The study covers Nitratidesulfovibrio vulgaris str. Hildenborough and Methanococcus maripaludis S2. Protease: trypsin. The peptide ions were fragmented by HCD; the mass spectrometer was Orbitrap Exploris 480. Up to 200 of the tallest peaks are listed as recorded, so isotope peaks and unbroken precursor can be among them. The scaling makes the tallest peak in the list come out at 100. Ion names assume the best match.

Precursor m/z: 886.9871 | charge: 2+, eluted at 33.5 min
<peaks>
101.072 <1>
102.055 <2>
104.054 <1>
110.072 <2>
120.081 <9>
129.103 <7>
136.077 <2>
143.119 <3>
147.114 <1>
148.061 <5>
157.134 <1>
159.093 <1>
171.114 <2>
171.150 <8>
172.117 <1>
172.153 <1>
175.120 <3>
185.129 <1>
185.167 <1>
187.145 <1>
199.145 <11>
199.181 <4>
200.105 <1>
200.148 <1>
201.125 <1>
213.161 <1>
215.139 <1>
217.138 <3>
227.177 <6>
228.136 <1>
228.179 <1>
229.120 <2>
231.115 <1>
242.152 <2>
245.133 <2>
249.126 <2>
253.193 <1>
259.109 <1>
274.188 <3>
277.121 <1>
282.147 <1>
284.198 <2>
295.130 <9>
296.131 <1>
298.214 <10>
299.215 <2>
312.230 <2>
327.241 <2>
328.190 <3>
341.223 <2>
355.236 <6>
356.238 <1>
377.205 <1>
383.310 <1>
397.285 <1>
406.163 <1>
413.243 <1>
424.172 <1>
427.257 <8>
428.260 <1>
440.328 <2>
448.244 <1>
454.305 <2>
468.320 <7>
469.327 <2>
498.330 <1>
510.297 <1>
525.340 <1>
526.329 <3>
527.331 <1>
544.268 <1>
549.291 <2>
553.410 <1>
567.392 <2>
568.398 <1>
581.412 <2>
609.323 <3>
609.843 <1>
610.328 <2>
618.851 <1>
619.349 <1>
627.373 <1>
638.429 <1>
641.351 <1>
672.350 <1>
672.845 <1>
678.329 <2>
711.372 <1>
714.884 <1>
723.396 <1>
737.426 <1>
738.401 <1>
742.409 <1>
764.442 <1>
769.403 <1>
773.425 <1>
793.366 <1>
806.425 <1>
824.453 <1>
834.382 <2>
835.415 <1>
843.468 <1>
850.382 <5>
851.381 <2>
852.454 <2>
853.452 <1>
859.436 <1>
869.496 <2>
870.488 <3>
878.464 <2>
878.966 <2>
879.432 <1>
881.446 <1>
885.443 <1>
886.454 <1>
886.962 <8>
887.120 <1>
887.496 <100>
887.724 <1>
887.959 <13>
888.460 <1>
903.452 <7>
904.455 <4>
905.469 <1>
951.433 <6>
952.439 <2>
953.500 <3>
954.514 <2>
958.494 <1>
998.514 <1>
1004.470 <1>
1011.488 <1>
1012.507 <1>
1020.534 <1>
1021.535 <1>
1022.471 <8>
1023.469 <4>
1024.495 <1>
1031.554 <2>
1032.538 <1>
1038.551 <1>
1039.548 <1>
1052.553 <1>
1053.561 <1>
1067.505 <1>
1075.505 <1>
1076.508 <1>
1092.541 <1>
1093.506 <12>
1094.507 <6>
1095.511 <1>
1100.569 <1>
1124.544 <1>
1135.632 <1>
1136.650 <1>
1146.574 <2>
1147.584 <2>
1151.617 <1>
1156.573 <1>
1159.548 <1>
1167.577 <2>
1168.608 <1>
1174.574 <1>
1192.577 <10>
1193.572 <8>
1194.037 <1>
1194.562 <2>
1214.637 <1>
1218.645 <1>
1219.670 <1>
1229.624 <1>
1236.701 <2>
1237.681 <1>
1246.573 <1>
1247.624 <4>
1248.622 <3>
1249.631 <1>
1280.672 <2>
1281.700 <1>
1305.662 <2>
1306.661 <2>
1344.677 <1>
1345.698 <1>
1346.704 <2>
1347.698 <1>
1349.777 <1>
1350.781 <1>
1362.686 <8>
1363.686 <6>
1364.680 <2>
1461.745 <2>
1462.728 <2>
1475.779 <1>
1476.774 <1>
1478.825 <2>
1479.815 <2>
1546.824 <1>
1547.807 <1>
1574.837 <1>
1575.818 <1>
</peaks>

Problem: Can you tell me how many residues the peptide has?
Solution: It has 18 residues.

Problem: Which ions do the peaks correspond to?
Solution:
y1	147.114
y3	377.205
y4	448.244
y5	549.291
y6	678.329
y7	793.366
y8	850.382
y9	951.433
y10	1022.471
y11	1093.506
y12	1192.577
y13	1305.662
y14	1362.686
y15	1475.779
b2	227.177
b3	298.214
b5	468.320
b6	581.412
y1-H2O	129.103
y10-H2O	1004.470
y11-H2O	1075.505
y12-H2O	1174.574
y14-H2O	1344.677
a2	199.181
a5	440.328
a6	553.410
internal AIG	242.152
internal IGI	284.198
internal GIVA	341.223
internal IAIG	355.236
immonium E	102.055
b2 13C	228.179
b3 13C	299.215
internal IAIG 13C	356.238
b5 13C	469.327
y8 13C	851.381
y9 13C	952.439
y10 13C	1023.469
y11-H2O 13C	1076.508
y11 13C	1094.507
y11 13C2	1095.511
y12 13C	1193.572
y13 13C	1306.661
y14 13C	1363.686
y14 13C2	1364.680
y15 13C	1476.774

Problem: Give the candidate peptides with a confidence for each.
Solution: LIAIGIVAATGDETATEK (99%)
Likely co-fragmented peptide: VVLDVTDKPPATIEFE (2+), giving y1 148.061, b2 199.145, y2 295.130, b3 312.230, y3 424.172, b4 427.257, b5 526.329, b6 627.373, y8 903.452, y9 1031.554, y10 1146.574, y11 1247.624, b13 1349.777, b14 1478.825